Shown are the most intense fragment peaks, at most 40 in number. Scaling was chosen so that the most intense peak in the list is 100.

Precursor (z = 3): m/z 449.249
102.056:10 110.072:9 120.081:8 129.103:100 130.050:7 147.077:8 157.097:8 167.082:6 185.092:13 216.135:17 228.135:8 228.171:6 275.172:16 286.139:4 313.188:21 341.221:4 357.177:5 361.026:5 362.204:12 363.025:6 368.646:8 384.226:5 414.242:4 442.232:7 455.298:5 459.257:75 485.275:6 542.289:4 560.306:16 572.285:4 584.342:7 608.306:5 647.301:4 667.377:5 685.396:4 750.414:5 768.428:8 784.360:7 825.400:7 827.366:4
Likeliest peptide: VKAGVETTTPSKQ - near certain
Chemical formula: C57H100N16O21 | Monoisotopic mass: 1344.7249 Da | Matched intensity: 49% | Backbone bonds with an ion: 8 of 12 | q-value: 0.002 | Neutral mass: 1344.725 Da | Order not shown by the fragments: V1-K2, A3-V5
Annotation: imm E 102.06; y1-NH3+ 130.05; y1+ 147.08; internal AGV 228.14; b2+ 228.17; y2+ 275.17; internal GVE 286.14; internal PSK 313.19; internal AGVE 357.18; y3+ 362.20; y4-NH3+ 442.23; b5+ 455.30; y4+ 459.26; y5-H2O+ 542.29; y5+ 560.31; b6+ 584.34; b7-H2O+ 667.38; b8-H2O+ 768.43

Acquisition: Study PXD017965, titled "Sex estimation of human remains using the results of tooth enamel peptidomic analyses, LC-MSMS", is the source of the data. Taxon: Homo sapiens. Recorded for this sample: material: tooth enamel (archaeological remains). Digestion protocol: none (no protease). MS used: Q Exactive.